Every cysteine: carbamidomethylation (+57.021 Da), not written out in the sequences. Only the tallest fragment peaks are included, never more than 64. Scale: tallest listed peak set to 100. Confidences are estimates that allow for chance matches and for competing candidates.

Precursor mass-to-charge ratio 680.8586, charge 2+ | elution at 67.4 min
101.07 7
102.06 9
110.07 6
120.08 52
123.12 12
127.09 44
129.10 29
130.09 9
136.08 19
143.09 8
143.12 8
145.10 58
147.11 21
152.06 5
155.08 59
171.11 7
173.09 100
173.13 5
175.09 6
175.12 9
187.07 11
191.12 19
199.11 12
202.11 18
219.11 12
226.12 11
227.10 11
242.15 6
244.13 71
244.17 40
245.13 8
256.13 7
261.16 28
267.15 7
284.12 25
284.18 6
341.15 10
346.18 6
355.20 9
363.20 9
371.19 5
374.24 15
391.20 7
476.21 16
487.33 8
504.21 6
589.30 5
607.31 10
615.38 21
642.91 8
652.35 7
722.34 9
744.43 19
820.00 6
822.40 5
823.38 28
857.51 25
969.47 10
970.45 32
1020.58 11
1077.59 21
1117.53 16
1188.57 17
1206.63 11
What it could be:
1. GPEGYLEGALLNK, 99%
Modified residues: none | Chemical formula: C61H97N15O20 | Monoisotopic mass: 1359.7034 Da | Error: -0.6 ppm | Share of listed intensity explained: 49% | Backbone bonds with an ion: 11 of 12 | From protein: Uncharacterized protein (Esi_0011_0194, D8LCS1) | Position in protein: 180-192 | Stretches of unproven order: G8-A9
Peaks accounted for:
101.07 7 ?
102.06 9 immonium E
110.07 6 ?
120.08 52 ?
123.12 12 ?
127.09 44 a2
129.10 29 y1-H2O
130.09 9 y1-NH3
136.08 19 immonium Y
143.09 8 ?
143.12 8 ?
145.10 58 ?
147.11 21 y1
152.06 5 ?
155.08 59 b2
171.11 7 ?
173.09 100 ?
173.13 5 ?
175.09 6 ?
175.12 9 ?
187.07 11 int EG
191.12 19 ?
199.11 12 int PE-CO
202.11 18 ?
219.11 12 ?
226.12 11 ?
227.10 11 int PE
242.15 6 int GAL
244.13 71 y2-NH3
244.17 40 ?
245.13 8 ?
256.13 7 a3
261.16 28 y2
267.15 7 ?
284.12 25 b3
284.18 6 ?
341.15 10 b4
346.18 6 ?
355.20 9 ?
363.20 9 ?
371.19 5 int LEGA
374.24 15 y3
391.20 7 ?
476.21 16 a5
487.33 8 y4
504.21 6 b5
589.30 5 ?
607.31 10 ?
615.38 21 y6
642.91 8 ?
652.35 7 y12++
722.34 9 ?
744.43 19 y7
820.00 6 ?
822.40 5 ?
823.38 28 ?
857.51 25 y8
969.47 10 b10-H2O
970.45 32 ?
1020.58 11 y9
1077.59 21 y10
1117.53 16 ?
1188.57 17 ?
1206.63 11 y11

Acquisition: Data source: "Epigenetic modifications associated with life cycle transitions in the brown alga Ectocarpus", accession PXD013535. Source organism: Ectocarpus siliculosus. The sample: strain: Ec32; material: histones from isolated nuclei; extract: acid-extracted histones, SDS-PAGE gel band, protease digest. Protease used: trypsin. The instrument in this experiment was Q Exactive HF-X; ions were fragmented by HCD.